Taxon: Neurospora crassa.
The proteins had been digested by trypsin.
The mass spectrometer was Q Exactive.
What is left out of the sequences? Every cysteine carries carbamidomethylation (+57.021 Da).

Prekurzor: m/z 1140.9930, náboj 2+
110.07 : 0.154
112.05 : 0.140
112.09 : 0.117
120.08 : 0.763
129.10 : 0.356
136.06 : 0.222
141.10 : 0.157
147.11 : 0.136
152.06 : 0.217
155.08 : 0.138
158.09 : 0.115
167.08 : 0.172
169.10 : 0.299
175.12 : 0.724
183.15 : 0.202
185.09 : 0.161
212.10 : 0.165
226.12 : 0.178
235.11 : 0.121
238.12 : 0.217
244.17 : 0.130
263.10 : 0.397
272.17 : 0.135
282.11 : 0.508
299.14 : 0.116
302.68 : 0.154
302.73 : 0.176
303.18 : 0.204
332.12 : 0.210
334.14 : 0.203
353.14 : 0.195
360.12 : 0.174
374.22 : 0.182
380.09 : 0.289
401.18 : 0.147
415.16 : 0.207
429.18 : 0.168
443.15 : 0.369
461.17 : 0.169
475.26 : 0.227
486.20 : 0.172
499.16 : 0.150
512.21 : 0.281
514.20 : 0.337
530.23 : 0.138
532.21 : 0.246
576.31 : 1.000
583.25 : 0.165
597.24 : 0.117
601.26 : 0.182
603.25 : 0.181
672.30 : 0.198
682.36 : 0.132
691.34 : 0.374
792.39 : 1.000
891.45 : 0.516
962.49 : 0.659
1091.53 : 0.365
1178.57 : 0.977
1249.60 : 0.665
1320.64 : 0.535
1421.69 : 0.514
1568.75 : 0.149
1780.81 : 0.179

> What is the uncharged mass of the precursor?
With 1.00728 as the proton mass, (m/z − 1.00728) × 2 = 2279.971 Da.

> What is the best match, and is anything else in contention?
FDAPS(+79.97)DFTAASEAVTDTTAQR
P(correct): 90%
Runners-up: none

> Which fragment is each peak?
Imm-R-NH3 112.09
Imm-F 120.08
AP-CO internal 141.10
y1-NH3 158.09
AP internal 169.10
y1 175.12
a2 235.11
b2 263.10
y2 303.18
b3 334.14
y3 374.22
PS(+79.97)D internal 380.09
y4 475.26
y5 576.31
y6 691.34
y7 792.39
y8 891.45
y9 962.49
y10 1091.53
y11 1178.57
y12 1249.60
y13 1320.64
y14 1421.69
y15 1568.75

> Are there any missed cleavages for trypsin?
No, none.

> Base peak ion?
The ion at m/z 576.31 is y5, corresponding to the last 5 residues (TTAQR), charge 1+.

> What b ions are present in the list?
b2 and b3.

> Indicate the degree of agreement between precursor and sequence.
Compared with the calculated m/z (1140.9865), the error amounts to +5.7 ppm.